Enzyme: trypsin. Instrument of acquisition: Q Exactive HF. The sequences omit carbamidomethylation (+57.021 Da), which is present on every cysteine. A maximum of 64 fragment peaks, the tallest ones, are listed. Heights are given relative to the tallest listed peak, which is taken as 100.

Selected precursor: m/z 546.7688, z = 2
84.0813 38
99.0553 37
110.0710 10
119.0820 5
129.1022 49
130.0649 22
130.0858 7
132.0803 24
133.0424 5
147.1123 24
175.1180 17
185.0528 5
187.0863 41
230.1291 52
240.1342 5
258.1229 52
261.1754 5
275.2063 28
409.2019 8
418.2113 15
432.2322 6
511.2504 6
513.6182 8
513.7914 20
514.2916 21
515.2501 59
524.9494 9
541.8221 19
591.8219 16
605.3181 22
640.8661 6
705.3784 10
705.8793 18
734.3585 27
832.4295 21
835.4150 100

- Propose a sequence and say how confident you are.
  AWTESQDKK, probability 0.99

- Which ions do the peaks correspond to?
  - 147.1123: y1
- 275.2063: y2
- 605.3181: y5
- 734.3585: y6
- 835.4150: y7
- 418.2113: y7++
- 511.2504: y8++
- 258.1229: b2
- 129.1022: y1-H2O
- 130.0858: y1-NH3
- 409.2019: y7-H2O++
- 230.1291: a2
- 84.0813: imm. K-NH3

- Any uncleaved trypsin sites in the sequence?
  Cleavage did not occur after K8; the total is 1.

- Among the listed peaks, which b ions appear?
  b2.